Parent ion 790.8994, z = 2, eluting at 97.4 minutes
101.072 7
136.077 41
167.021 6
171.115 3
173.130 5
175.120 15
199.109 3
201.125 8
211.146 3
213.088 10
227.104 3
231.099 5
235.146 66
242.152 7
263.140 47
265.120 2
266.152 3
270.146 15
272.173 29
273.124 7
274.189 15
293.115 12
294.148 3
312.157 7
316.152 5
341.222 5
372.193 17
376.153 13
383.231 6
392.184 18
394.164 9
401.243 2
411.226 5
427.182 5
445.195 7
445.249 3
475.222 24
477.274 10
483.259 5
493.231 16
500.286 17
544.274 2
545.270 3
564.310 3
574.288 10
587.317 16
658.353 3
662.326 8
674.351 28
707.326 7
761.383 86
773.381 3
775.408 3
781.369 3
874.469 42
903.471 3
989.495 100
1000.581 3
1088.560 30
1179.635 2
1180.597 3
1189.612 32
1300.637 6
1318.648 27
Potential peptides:
  VYETVDISSSPEVR (99%)
Mods: none | Monoisotopic mass: 1579.7730 Da | Precursor mass error: +7.1 ppm | Intensity explained: 82% | Cleavages seen: 11 of 13 | Protein's organism: Homo sapiens | Measured neutral mass: 1579.784 Da | Residues the ladder does not order: V1-Y2, P11-E12
Fragment matches: y1 at 175.120, y2 at 274.189, y4 at 500.286, y5 at 587.317, y6 at 674.351, y7 at 761.383, y8 at 874.469, y9 at 989.495, y10 at 1088.560, y11 at 1189.612, y12 at 1318.648, b2 at 263.140, b3 at 392.184, b4 at 493.231, b6 at 707.326, y4-NH3 at 483.259, y7-H2O++ at 372.193, y12-H2O at 1300.637, b4-H2O at 475.222, b5-H2O at 574.288, a2 at 235.146, internal-TV-CO at 173.130, internal-PE-CO at 199.109, internal-TV at 201.125, internal-ET-H2O at 213.088, internal-PE at 227.104, internal-ET at 231.099, internal-YE-CO at 265.120, internal-YE at 293.115, internal-TVD at 316.152, internal-YET-H2O at 376.153, internal-YET at 394.164, internal-ETVD at 445.195, Imm-Y at 136.077

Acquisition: This one is from Homo sapiens. Sample details: method: Q Exactive, LC-MS/MS. Fragmentation | HCD.